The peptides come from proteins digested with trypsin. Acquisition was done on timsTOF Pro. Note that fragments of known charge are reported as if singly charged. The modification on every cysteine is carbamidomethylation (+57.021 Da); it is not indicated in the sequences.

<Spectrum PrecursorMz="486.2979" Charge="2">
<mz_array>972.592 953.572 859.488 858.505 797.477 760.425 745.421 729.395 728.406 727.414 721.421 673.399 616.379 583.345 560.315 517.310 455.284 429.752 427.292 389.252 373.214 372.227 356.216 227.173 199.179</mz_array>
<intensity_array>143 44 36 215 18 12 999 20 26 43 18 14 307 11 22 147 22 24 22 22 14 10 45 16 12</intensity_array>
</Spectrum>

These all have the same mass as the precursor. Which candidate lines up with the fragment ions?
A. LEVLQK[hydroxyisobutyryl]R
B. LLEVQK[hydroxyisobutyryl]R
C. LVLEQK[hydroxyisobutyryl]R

LLEVQK[hydroxyisobutyryl]R (B).

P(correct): 90%
Identified fragments: y5 (745.421); y4 (616.379); y6 (858.505); y3 (517.310); b3 (356.216); y5-H2O (727.414); y6(2+) (429.752); y2 (389.252); b4 (455.284); a4 (427.292); b6 (797.477); b2 (227.173); y5(2+) (373.214); a2 (199.179); b5 (583.345); y2-NH3 (372.227)